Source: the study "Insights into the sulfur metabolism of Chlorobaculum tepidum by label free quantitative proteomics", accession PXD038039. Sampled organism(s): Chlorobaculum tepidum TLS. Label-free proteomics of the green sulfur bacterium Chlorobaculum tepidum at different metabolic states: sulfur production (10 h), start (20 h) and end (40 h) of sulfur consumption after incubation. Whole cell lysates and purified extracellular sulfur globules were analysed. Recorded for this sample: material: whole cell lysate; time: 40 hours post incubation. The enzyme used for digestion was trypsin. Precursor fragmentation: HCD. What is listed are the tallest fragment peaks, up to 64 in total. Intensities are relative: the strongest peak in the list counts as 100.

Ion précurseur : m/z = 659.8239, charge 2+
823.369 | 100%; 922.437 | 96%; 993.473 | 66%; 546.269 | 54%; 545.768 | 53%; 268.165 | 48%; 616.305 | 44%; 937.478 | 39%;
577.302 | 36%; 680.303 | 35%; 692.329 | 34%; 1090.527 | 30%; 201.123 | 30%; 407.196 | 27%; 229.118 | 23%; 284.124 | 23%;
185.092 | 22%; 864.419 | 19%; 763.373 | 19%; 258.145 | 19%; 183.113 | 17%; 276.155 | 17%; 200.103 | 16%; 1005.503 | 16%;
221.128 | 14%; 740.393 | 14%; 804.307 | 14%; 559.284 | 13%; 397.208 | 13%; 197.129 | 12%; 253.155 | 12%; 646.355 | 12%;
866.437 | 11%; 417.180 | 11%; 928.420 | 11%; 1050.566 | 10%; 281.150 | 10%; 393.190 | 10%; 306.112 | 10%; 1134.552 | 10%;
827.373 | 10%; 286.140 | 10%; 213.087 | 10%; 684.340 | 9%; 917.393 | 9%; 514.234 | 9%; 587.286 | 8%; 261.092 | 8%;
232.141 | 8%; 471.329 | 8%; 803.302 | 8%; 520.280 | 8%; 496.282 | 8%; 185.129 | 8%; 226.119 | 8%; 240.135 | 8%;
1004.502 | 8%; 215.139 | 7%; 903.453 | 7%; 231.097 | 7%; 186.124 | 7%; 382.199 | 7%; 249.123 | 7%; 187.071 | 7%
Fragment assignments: 276.155 y2 +EK, 407.196 y3 +M, 520.280 y4 +L, 577.302 y5 +G, 692.329 y6 +D, 823.369 y7 +M, 922.437 y8 +V, 993.473 y9 +A, 1090.527 y10 +P, 545.768 y10^2, 229.118 b2 +LD, 397.208 b4 +PA, 496.282 b5 +V, 258.145 y2-H2O, 201.123 a2, 185.092 internal-DP-CO, 213.087 internal-DP, 261.092 internal-ME, 268.165 internal-PAV, 284.124 internal-DPA, 286.140 internal-DGL, 417.180 internal-AVMD, 514.234 internal-PAVMD, 546.269 y10^2+i
Leading candidate: LDPAVMDGLMEK
ID confidence: confident
Modifications: none; Monoisotopic mass: 1317.6309 Da; Precursor mass error: +1.8 ppm; Cleavages seen: 9 of 11; Protein match: Hydrolase, haloacid dehalogenase-like family (CT1315, Q8KCU5); Protein positions: 786-797; Taxon: Chlorobaculum tepidum
Looks chimeric with: KPVASYYGALTFGTEAM[Oxidation]R/3 at m/z 660.00, with 393.190 y3, 646.355 b6, 680.303 y6, 827.373 y7, 866.437 b8, 928.420 y8, 937.478 b9, 1050.566 b10